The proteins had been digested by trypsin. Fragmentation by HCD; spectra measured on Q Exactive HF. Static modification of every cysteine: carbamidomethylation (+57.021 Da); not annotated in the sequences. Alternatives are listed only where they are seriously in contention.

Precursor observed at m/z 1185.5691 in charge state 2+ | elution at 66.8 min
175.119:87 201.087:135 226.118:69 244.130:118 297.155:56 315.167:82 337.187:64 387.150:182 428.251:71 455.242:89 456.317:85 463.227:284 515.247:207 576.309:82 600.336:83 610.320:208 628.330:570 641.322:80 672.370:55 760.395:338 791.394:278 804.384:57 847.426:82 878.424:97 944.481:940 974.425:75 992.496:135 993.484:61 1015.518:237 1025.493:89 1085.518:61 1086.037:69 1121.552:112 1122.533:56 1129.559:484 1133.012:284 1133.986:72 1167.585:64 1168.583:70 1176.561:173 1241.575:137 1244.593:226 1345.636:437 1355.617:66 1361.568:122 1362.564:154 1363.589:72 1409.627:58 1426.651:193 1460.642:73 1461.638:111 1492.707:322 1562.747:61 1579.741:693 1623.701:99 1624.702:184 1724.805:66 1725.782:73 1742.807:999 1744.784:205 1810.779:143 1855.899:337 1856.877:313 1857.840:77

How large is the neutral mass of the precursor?
The m/z less the proton mass (1.00728), all multiplied by 2, is 2369.124 Da.

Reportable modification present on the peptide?
Negative.

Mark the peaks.
- 175.119: y(1) +R
- 463.227: y(5)
- 576.309: y(6) +I
- 760.395: y(8) +PS
- 847.426: y(9) +S
- 944.481: y(10) +P
- 1015.518: y(11) +A
- 1129.559: y(12) +N
- 1244.593: y(13) +D
- 1345.636: y(14) +T
- 1492.707: y(15) +F
- 1579.741: y(16) +S
- 1742.807: y(17) +Y
- 1855.899: y(18) +I
- 992.496: y(19)^2 +K
- 1085.518: y(21)^2 +AD
- 201.087: b(2) +AE
- 387.150: b(4) +AD
- 515.247: b(5) +K
- 628.330: b(6) +I
- 791.394: b(7) +Y
- 878.424: b(8) +S
- 1025.493: b(9) +F
- 1241.575: b(11) +TD
- 1355.617: b(12) +N
- 1426.651: b(13) +A
- 1724.805: y(17)-18
- 1725.782: y(17)-17
- 610.320: b(6)-18
- 1409.627: b(13)-17
- 244.130: a(3)
- 600.336: a(6)
- 1176.561: parent-18^2
- 315.167: internal ADK
- 428.251: internal ADKI

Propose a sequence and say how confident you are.
AEADKIYSFTDNAPSPSIGGSSR
Assignment confidence: 99%
Alternative assignments: n/a

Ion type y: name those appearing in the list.
y1, y5, y6, y8, y9, y10, y11, y12, y13, y14, y15, y16, y17, y18, y19 and y21.

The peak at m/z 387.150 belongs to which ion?
Ion b(4) is the peak at m/z 387.150: the first 4 residues (AEAD), charge 1+.

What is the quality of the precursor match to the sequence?
Theory gives m/z 1185.5640; the error is then +4.3 ppm.